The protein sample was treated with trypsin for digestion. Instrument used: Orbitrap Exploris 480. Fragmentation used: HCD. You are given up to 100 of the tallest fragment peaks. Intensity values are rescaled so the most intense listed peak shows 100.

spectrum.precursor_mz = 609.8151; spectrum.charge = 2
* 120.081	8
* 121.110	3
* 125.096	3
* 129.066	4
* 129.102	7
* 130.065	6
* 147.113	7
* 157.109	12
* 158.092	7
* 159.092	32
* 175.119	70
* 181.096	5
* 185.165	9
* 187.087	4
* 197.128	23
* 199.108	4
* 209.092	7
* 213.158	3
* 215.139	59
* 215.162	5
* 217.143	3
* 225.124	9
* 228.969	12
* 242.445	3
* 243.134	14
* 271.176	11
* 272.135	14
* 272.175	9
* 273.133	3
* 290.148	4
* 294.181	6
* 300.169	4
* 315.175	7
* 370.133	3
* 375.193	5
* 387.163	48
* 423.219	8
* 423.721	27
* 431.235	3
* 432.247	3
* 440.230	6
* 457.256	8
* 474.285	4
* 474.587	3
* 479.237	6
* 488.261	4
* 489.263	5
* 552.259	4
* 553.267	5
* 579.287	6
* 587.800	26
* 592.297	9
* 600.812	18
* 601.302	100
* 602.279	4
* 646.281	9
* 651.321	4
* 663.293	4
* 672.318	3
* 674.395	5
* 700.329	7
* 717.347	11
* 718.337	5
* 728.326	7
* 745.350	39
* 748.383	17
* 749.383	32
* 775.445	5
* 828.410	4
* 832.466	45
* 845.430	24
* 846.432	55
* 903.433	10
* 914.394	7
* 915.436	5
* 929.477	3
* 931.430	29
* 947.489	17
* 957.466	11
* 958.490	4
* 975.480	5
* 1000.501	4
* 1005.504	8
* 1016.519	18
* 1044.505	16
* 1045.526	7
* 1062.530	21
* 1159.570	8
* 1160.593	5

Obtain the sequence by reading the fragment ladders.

Since the precursor at m/z 609.8151 has charge 2+, its neutral mass is 1217.616 Da.

y ladder, starting at 19.018 for water plus a proton, read from the C-terminus:
y1 175.119: +156.101 = R
y3 474.285: +299.166 = a gap that could be L/I + W
y5 674.395: +200.110 = a gap that could be L/I + S, or T + V
y6 775.445: +101.050 = T
y7 832.466: +57.021 = G
y8 947.489: +115.023 = D
y9 1062.530: +115.041 = D
From: last y ion; to: whole peptide (MH+); difference: 156.09 = R

b series, reading in from the N-terminus, initial value a proton (1.007):
b2 272.135: +271.128 = a gap that could be D + R
b3 387.163: +115.028 = D
b? 646.281: +259.118 = a gap that could be C(+57.02) + V, or K + M, or M + Q
b? 745.350: +99.069 = V
b? 931.430: +186.080 = W
b? 1044.505: +113.075 = L/I
From the final b ion to the whole peptide (MH+ minus water): 156.11 = R

b 646.281 plus y 674.395 differs from the neutral mass plus two protons by 101.05 = T

Match = RDDGTTVWIR, mass (calc.) = 1217.615 Da. These steps cannot tell L from I.

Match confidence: 99%
Explained peaks: 157.109 (y1-H2O+) | 158.092 (y1-NH3+) | 159.092 (imm W) | 175.119 (y1+) | 271.176 (y2-NH3+) | 272.135 (b2+) | 272.175 (internal-WI-CO) | 300.169 (internal-WI) | 370.133 (b3-NH3+) | 387.163 (b3+) | 457.256 (y3-NH3+) | 474.285 (y3+) | 600.812 (prec-H2O++) | 601.302 (prec-NH3++) | 646.281 (b6+) | 674.395 (y5+) | 728.326 (b7-NH3+) | 745.350 (b7+) | 775.445 (y6+) | 832.466 (y7+) | 903.433 (a8+) | 914.394 (b8-NH3+) | 929.477 (y8-H2O+) | 931.430 (b8+) | 947.489 (y8+) | 1016.519 (a9+) | 1044.505 (b9+) | 1062.530 (y9+)
Probable co-eluting peptide: EIEPPYGHFK, charge 2, m/z 608.80; its peaks: 147.113 (y1+) | 243.134 (b2+) | 294.181 (y2+) | 488.261 (y4+) | 651.321 (y5+) | 748.383 (y6+) | 845.430 (y7+)